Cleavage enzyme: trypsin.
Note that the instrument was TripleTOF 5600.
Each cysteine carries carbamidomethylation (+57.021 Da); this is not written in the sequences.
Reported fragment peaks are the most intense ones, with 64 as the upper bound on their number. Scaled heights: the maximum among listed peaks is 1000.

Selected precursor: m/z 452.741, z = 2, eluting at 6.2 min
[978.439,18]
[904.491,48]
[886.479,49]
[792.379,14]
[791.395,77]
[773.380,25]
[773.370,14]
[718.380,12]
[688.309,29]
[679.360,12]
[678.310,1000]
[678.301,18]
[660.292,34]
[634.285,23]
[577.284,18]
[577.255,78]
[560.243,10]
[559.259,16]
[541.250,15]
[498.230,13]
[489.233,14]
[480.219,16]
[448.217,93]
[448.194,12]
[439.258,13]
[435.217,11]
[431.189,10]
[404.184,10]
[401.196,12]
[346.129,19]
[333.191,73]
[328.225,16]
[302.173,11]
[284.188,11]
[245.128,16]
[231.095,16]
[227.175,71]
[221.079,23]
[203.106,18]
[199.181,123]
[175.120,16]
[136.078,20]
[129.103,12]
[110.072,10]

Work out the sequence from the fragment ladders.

The 2+ precursor ion, m/z 452.741, has neutral mass 903.467 Da.

y ions read from the C-terminal end; the starting point is water plus a proton (19.018):
y1 175.120: +156.102 = R
y3 333.191: +158.071 = a mass that would fit A + S, or G + T
y4 448.217: +115.026 = D
y5 577.255: +129.038 = E
y6 678.301: +101.046 = T
y7 791.395: +113.094 = L/I
Subtracting the last y ion from MH+: 113.08 = L/I

b series, N-terminal end first, starting from the mass of a proton (1.007):
b2 227.175: +226.168 = a mass that would fit L/I + L/I
b3 328.225: +101.050 = T

Sequence with mass gaps: LLTED<158.071>R. Each L may be isoleucine.

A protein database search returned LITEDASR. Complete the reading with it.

158.071 = AS (calculated 158.069)
Its calculated mass is 903.466 Da, and the precursor gives 903.467.

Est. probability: 0.99
Peak identities: {"y1": 175.120, "a2": 199.181, "b2": 227.175, "y2-NH3": 245.128, "b3": 328.225, "y3": 333.191, "internal TED": 346.129, "y4-NH3": 431.189, "b4-H2O": 439.258, "y4": 448.217, "y5": 577.255, "y6-H2O": 660.292, "y6": 678.301, "y7-H2O": 773.380, "y7": 791.395}